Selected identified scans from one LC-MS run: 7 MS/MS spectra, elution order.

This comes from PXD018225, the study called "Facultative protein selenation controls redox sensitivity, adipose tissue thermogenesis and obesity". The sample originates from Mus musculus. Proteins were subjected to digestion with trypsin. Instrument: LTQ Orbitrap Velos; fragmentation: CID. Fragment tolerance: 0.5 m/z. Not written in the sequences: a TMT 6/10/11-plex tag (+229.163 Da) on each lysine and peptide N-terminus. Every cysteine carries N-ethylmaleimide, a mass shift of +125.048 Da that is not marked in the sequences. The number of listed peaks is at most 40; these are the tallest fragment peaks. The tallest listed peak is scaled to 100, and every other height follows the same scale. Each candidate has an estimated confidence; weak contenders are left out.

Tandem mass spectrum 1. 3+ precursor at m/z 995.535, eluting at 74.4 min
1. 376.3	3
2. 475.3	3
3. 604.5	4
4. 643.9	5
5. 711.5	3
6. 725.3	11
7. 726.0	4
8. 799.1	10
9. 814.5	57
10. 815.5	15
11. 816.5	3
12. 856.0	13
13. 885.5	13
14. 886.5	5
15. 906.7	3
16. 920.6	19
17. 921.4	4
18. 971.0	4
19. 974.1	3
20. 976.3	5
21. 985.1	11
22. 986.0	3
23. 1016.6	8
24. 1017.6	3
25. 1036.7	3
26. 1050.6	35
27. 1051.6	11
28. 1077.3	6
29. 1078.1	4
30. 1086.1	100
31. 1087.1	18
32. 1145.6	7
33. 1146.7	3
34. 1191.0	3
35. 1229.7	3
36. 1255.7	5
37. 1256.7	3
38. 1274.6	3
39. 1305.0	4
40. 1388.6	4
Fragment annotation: 376.3 [y1+], 475.3 [y2+], 643.9 [b8++], 725.3 [b9++], 799.1 [b10++], 814.5 [y5+], 815.5 [y5+ 13C], 856.0 [b11++], 885.5 [y6+], 886.5 [y6+ 13C], 920.6 [b12++], 985.1 [b13++], 1016.6 [y7+], 1017.6 [y7+ 13C], 1050.6 [b14++], 1086.1 [b15++], 1145.6 [y8+], 1146.7 [y8+ 13C], 1191.0 [b17++], 1229.7 [b7+], 1255.7 [b18++], 1274.6 [y9+], 1388.6 [y10+]
Match: WKAANEAGYFNEEMAPIEVK
Probability correct: 99%
Organism: Mus musculus
Measured neutral mass: 2983.583 Da
Order not fixed by the main ion series: W1-A7, P16-I17

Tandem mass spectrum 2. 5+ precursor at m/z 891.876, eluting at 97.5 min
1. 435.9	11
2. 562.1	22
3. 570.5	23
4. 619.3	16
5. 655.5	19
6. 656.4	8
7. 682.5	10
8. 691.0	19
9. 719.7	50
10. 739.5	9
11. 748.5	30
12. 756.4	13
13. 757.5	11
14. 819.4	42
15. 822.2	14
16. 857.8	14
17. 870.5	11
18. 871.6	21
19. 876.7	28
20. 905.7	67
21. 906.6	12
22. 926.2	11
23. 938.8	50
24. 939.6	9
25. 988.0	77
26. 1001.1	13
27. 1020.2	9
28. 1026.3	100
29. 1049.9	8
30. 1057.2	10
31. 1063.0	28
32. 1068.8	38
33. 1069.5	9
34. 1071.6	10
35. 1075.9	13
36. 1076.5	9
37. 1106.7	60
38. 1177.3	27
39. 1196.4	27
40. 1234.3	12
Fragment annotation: 435.9 [b5++], 570.5 [b8++], 619.3 [b3+], 655.5 [y7++], 691.0 [b10++], 748.5 [b11++], 756.4 [b4+], 819.4 [y15+++], 822.2 [b12++], 857.8 [y16+++], 870.5 [b5+], 871.6 [b13++], 876.7 [y17+++], 905.7 [y18+++], 938.8 [y19+++], 988.0 [y20+++], 1001.1 [b16++], 1026.3 [y21+++], 1068.8 [y22+++], 1106.7 [y23+++], 1177.3 [y25+++], 1196.4 [y26+++], 1234.3 [y27+++]
Match: EFLHNGPDLQDFVSGDLADKSTWDEYKGNLK
Probability correct: 99%
Organism: Mus musculus
Measured neutral mass: 4454.344 Da
Order not fixed by the main ion series: E1-L3, P7-D8, L17-D24, E25-K31

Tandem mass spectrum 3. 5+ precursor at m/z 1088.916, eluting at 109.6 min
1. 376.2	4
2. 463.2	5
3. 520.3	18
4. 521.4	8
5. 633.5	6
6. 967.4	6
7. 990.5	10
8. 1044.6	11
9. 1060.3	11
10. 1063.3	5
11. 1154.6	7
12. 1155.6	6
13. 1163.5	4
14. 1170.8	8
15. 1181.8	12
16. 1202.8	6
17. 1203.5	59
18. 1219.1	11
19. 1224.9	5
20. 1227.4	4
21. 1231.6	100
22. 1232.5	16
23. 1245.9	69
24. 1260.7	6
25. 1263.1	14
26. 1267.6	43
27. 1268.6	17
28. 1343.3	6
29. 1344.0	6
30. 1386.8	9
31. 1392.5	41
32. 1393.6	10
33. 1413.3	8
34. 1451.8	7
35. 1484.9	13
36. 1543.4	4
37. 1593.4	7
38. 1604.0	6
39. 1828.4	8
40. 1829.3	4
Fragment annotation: 376.2 [y1+], 463.2 [y2+], 520.3 [y3+], 521.4 [y3+ 13C], 633.5 [y4+], 990.5 [y6+], 1154.6 [b8+], 1155.6 [b8+ 13C], 1267.6 [b9+], 1268.6 [b9+ 13C], 1413.3 [b32+++]
Match: GYIWNYGAIPQTWEDPGHSDKHTGCCGDNDPIDVCEIGSK
Probability correct: 90%
Organism: Mus musculus
Measured neutral mass: 5439.544 Da
Order not fixed by the main ion series: G1-A8, P10-I32, D33-V34, C35-E36

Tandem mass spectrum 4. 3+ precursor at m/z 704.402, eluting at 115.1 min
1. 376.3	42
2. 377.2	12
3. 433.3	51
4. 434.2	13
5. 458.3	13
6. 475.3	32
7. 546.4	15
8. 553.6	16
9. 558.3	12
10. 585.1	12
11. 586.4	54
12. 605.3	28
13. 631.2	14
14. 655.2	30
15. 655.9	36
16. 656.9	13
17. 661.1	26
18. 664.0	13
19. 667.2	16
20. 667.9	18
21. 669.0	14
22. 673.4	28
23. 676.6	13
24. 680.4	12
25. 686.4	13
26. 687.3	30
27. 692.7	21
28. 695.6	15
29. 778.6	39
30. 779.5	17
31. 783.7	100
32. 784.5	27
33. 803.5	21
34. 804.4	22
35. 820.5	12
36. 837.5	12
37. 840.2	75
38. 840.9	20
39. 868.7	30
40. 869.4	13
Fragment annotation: 376.3 [y1+], 377.2 [y1+ 13C], 433.3 [y2+], 434.2 [y2+ 13C], 546.4 [y3+], 605.3 [b8++], 655.2 [b9++], 687.3 [y9++], 783.7 [b11++], 803.5 [y5+], 840.2 [b12++], 868.7 [b13++]
Match: LLAPDCEIVQELGK
Probability correct: 90%
Organism: Mus musculus
Measured neutral mass: 2110.184 Da
Order not fixed by the main ion series: L1-D5, C6-I8, Q10-E11

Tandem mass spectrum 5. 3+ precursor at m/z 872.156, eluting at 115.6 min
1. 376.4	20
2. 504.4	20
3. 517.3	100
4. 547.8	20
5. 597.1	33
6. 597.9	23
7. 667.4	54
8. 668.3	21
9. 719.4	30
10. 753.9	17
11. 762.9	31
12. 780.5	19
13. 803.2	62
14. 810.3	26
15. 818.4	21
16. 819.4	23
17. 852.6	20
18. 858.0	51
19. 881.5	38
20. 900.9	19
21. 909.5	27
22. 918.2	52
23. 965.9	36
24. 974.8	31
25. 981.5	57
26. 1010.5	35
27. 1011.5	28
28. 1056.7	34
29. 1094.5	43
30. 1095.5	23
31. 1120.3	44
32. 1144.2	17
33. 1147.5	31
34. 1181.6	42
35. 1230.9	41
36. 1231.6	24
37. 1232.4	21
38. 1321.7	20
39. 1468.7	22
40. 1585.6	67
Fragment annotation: 376.4 [y1+], 504.4 [y2+], 547.8 [b8++], 667.4 [y3+], 668.3 [y3+ 13C], 762.9 [y17+++], 780.5 [y4+], 803.2 [b12++], 810.3 [y11++], 881.5 [y5+], 918.2 [b14++], 974.8 [b15++], 1010.5 [y6+], 1011.5 [y6+ 13C], 1094.5 [b8+], 1095.5 [b8+ 13C], 1120.3 [b17++], 1147.5 [y7+]
Match: VNPCIGGVILFHETLYQK
Probability correct: 99%
Measured neutral mass: 2613.446 Da
Order not fixed by the main ion series: N2-G7, I9-F11

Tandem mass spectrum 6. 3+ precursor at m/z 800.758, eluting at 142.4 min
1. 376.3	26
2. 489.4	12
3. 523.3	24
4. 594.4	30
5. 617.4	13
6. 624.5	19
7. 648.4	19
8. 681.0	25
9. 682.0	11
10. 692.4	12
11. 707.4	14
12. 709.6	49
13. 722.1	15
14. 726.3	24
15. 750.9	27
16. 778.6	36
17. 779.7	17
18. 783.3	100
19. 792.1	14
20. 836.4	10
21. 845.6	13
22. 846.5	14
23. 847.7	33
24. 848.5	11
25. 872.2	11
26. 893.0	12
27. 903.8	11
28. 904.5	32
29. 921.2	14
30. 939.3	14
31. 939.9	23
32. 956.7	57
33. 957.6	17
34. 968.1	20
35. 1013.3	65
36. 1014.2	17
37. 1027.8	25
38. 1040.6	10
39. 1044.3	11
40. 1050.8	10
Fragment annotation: 376.3 [y1+], 523.3 [y2+], 594.4 [y3+], 624.5 [b9++], 681.0 [b10++], 707.4 [y4+], 709.6 [b11++], 783.3 [b12++], 836.4 [y5+], 847.7 [b13++], 893.0 [y13++], 903.8 [b14++], 939.9 [b15++], 1013.3 [b16++], 1040.6 [y7+], 1050.8 [y16++]
Match: AFPANAACFLGFEIAM(ox)K
Probability correct: 99%
Organism: Mus musculus
Measured neutral mass: 2399.252 Da
Order not fixed by the main ion series: F2-A4, N5-F9

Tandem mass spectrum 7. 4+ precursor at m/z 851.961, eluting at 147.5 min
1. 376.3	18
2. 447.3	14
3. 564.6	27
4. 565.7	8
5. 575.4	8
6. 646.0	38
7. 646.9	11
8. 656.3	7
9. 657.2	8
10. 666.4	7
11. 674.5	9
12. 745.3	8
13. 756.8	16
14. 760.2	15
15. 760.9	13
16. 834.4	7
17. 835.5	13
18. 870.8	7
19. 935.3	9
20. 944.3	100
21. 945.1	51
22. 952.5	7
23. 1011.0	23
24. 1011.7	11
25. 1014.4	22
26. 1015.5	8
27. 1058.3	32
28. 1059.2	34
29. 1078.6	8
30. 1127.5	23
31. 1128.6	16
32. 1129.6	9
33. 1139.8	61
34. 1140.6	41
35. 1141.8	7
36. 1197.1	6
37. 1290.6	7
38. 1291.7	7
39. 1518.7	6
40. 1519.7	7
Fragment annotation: 376.3 [y1+], 447.3 [y2+], 564.6 [b8++], 575.4 [y3+], 646.0 [b9++], 674.5 [y4+], 745.3 [y5+], 760.2 [b10++], 935.3 [y16-H2O++], 944.3 [y16++], 1014.4 [b7+], 1015.5 [b7+ 13C], 1058.3 [y17++], 1127.5 [b8+], 1128.6 [b8+ 13C], 1139.8 [y18++], 1290.6 [b9+], 1518.7 [b10+]
Match: EAILNDEIYCPPETAVLLASYAVQAK
Probability correct: 90%
Organism: Mus musculus
Measured neutral mass: 3403.815 Da
Order not fixed by the main ion series: E1-E7, P11-Y21